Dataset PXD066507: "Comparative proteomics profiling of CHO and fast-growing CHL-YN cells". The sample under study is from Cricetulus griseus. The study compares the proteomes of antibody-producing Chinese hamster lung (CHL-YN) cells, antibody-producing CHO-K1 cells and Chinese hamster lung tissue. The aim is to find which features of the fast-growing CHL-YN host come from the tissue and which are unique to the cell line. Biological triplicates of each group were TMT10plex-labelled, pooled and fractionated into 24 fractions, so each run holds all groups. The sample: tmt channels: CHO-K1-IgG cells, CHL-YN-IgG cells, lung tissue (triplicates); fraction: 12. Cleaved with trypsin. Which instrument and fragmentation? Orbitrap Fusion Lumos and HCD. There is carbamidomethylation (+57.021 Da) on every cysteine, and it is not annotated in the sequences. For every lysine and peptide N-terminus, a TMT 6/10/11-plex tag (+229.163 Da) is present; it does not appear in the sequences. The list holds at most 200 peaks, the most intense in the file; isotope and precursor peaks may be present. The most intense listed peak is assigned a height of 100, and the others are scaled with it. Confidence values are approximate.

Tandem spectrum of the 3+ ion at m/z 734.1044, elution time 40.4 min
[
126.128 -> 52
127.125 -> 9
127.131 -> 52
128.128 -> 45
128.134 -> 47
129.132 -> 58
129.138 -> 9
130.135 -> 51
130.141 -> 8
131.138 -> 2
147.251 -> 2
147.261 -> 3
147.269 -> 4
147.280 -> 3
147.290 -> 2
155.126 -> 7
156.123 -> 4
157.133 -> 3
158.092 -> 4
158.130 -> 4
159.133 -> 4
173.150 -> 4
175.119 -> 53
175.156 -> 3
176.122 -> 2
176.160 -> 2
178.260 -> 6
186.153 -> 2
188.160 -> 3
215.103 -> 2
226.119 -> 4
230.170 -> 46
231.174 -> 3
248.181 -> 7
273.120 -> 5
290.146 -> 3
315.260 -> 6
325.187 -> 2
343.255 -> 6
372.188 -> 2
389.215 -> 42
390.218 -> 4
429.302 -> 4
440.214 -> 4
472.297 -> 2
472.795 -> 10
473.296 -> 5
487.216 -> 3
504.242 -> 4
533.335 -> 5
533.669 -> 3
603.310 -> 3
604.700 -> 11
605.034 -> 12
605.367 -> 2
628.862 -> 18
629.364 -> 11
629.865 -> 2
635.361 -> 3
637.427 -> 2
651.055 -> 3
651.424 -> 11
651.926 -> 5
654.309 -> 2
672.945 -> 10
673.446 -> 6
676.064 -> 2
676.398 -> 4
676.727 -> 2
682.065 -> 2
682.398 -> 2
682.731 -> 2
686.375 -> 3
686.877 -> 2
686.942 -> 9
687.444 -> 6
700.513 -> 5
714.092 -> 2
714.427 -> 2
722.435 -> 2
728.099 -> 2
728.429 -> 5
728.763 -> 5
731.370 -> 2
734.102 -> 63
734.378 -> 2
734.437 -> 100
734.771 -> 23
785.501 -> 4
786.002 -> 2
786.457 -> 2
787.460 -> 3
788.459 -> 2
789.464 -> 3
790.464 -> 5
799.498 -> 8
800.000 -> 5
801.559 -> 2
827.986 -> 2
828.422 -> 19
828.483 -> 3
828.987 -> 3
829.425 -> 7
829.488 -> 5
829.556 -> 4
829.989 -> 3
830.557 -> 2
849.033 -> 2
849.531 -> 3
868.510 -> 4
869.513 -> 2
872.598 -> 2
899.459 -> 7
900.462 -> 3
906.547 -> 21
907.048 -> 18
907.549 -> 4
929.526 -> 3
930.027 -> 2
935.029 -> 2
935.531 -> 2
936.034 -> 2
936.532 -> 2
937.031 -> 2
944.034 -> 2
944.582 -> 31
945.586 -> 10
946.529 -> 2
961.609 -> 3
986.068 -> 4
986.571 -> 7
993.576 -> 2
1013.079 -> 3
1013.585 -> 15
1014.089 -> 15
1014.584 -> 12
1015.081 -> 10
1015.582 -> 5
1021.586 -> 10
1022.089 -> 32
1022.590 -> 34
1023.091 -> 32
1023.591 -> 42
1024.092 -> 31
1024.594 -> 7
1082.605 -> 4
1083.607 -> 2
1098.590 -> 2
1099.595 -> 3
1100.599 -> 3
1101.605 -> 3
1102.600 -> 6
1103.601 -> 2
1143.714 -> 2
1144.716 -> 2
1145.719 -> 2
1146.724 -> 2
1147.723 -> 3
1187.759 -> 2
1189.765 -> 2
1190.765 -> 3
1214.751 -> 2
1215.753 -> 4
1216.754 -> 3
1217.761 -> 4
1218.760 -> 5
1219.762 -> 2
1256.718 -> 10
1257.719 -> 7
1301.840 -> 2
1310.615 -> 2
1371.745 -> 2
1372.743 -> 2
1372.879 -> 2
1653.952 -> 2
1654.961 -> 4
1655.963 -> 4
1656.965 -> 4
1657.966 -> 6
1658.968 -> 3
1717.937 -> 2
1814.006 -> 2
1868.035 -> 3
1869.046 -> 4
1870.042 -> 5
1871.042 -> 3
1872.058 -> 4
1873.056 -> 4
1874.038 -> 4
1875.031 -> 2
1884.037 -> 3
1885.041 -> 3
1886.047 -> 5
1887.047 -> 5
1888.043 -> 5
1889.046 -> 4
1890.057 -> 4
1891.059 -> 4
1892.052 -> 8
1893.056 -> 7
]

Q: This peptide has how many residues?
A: It has 13 residues.

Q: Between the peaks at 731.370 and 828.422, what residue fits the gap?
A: The step is 97.052; proline (P) has residue mass 97.053 and matches it.

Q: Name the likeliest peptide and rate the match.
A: LKEDKAPQVDVDR
Posterior probability: 0.99

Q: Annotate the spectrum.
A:
y1	175.119
y2	290.146
y3	389.215
y4	504.242
y5	603.310
y6	731.370
y7	828.422
y8	899.459
y9	1256.718
y9(2+)	628.862
y10	1371.745
y10(2+)	686.375
y12(2+)	929.526
b1	343.255
b2	700.513
b3	829.556
b4	944.582
b4(2+)	472.795
b5	1301.840
b5(2+)	651.424
b6	1372.879
b6(2+)	686.942
b8(2+)	799.498
b9(2+)	849.033
b10(2+)	906.547
b12(2+)	1013.585
y1-17	158.092
y2-17	273.120
y3-17	372.188
y4-17	487.216
a1	315.260
a3	801.559
prec-18(3+)	728.099
prec-17(3+)	728.429
prec(3+)	734.102
int VD	215.103
int PQ	226.119
int PQV	325.187
int KA	429.302
int PQVD	440.214
int DK	473.296
int PQVDVD	654.309
whole tag	230.170
tag reporter	126.128
tag reporter	127.125
tag reporter	127.131
tag reporter	128.128
tag reporter	128.134
tag reporter	129.132
tag reporter	129.138
tag reporter	130.135
tag reporter	130.141
tag reporter	131.138
y1 M+1	176.122
whole tag M+1	231.174
y3 M+1	390.218
y9(2+) M+1	629.364
y9(2+) M+2	629.865
b5(2+) M+1	651.926
y10(2+) M+1	686.877
b6(2+) M+1	687.444
prec-17(3+) M+1	728.763
prec(3+) M+1	734.437
prec(3+) M+2	734.771
b8(2+) M+1	800.000
y7 M+1	829.425
b3 M+1	830.557
b9(2+) M+1	849.531
y8 M+1	900.462
b10(2+) M+1	907.048
b10(2+) M+2	907.549
y12(2+) M+1	930.027
b4 M+1	945.586
b12(2+) M+1	1014.089
b12(2+) M+2	1014.584
b12(2+) M+3	1015.081
y9 M+1	1257.719
y10 M+1	1372.743

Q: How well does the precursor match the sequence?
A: Referenced to the computed m/z of 734.1017, the error is +3.7 ppm.

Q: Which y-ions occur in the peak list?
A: y1, y2, y3, y4, y5, y6, y7, y8, y9, y10 and y12.